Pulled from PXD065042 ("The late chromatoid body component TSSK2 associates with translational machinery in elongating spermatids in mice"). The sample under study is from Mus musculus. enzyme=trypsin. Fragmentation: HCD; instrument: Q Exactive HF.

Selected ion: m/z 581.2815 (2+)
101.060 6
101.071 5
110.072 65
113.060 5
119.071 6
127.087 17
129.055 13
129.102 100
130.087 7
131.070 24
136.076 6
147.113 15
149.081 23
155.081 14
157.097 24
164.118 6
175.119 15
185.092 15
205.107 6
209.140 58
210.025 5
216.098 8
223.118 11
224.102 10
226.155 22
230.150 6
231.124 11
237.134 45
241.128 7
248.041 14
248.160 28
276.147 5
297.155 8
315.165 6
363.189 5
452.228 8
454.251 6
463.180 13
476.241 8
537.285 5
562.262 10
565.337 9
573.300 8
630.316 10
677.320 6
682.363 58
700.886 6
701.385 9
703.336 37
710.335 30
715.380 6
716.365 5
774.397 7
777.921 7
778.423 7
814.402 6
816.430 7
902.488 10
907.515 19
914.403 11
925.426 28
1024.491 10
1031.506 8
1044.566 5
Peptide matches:
1. HVSQPSYDTK (confidence 99%)
Modified residues: none | Molecular formula: C50H76N14O18 | Cleavages seen: 6 of 9 | From protein: Ciliary microtubule inner protein 6 (Cimip6, Q5SPV6) | Location: 89-98
Fragment matches:
y1+	147.113
y2+	248.160
y3+	363.189
y6+	710.335
y8+	925.426
y9+	1024.491
b2+	237.134
b4+	452.228
b8+	914.403
y1-H2O+	129.102
y1-NH3+	130.087
y2-H2O+	230.150
a2+	209.140
int. VSQ-H2O	297.155
int. VSQ	315.165
int. PSYD	463.180
Q immonium	101.071
H immonium	110.072
Y immonium	136.076